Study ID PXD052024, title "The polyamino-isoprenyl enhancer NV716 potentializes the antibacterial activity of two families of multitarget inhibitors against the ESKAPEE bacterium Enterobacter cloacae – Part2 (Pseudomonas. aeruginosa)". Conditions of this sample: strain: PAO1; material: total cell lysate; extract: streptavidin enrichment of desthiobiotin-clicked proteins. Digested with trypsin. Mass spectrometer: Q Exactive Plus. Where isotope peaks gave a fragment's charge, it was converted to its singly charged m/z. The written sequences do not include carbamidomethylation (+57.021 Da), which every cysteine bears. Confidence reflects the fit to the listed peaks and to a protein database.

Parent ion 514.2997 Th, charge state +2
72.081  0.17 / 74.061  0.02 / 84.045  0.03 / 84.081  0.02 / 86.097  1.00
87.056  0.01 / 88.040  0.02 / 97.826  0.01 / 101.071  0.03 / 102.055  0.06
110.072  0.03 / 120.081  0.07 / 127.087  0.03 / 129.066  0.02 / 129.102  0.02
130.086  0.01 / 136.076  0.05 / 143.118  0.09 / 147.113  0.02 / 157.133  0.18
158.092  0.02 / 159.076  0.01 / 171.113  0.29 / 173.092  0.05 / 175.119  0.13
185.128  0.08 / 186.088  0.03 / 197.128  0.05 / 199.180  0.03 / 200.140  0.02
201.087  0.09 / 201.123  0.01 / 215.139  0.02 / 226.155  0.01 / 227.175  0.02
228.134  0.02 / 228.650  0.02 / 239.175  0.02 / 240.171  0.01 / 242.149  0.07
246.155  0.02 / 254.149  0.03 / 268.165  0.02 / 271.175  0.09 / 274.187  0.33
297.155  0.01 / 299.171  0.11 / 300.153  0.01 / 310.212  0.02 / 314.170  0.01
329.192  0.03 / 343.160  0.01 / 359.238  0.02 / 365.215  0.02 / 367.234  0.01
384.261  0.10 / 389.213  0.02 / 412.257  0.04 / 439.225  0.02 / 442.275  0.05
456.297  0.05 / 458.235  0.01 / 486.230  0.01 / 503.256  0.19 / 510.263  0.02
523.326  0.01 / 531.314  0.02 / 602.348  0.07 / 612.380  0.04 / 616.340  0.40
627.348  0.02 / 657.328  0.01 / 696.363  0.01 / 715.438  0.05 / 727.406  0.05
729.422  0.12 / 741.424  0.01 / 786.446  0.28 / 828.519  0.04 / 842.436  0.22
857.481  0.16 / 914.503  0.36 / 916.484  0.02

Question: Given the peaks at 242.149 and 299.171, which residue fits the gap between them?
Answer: The match is glycine (G): gap 57.022, residue mass 57.021.

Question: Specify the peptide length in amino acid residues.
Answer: Residue count: 10.

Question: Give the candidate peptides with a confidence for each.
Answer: LGAGLINDVR (99%)

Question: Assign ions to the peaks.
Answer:
72.08,immonium V
86.10,immonium L/I
87.06,immonium N
88.04,immonium D
101.07,int. GA-CO
129.07,int. GA
143.12,a2
158.09,y1-NH3
171.11,b2
175.12,y1
186.09,int. GAG
199.18,int. LI-CO
200.14,int. IN-CO
227.18,int. LI
228.13,int. IN
242.15,b3
271.18,a4
274.19,y2
299.17,b4
343.16,int. IND
365.22,y6++
384.26,a5
389.21,y3
412.26,b5
486.23,y4-NH3
503.26,y4
616.34,y5
729.42,y6
786.45,y7
857.48,y8
914.50,y9

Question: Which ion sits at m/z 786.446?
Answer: m/z 786.446 corresponds to y7, i.e. the last 7 residues (GLINDVR), charge 1+.